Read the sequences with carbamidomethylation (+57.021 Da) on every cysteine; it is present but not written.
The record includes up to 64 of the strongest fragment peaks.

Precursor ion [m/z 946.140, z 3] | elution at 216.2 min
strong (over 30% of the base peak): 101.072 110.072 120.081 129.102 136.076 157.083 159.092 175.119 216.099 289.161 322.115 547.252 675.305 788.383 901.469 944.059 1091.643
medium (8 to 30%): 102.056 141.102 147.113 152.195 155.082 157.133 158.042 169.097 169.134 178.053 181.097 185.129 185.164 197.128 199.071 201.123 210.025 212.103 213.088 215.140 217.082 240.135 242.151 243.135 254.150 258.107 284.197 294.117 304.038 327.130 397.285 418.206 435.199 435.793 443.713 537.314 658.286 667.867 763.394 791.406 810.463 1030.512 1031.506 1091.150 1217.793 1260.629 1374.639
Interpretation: LTKDFSALESQLQDTQELLQEENR with an M+1 precursor
Est. probability: 90%
Other contenders: none found
Mods: none
Monoisotopic mass: 2834.3934 Da
Intensity explained: 34%
Cleavages seen: 11 of 23
From protein: Myosin-9 (MYH9, P35579)
Protein positions: 1299-1322
Organism: Homo sapiens
Observed mass: 2835.398 Da (M+1 peak)
Order taken from the database: L1-T2, K3-A7, L8-Q13, D14-Q16
What each peak is: 101.072 -> immonium Q | 102.056 -> immonium E | 120.081 -> immonium F | 175.119 -> y1 | 197.128 -> b2-H2O | 215.140 -> b2 | 289.161 -> y2 | 418.206 -> y3 | 547.252 -> y4 | 658.286 -> y5-NH3 | 675.305 -> y5 | 763.394 -> b7 | 788.383 -> y6 | 901.469 -> y7 | 1030.512 -> y8 | 1374.639 -> y11

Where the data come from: The sample originates from Homo sapiens. The sample: material: peripheral blood mononuclear cells; treatment: inflammatory stimulation plus dexamethasone; extract: cytoplasmic proteins. Proteins were digested with trypsin. Fragmentation: HCD.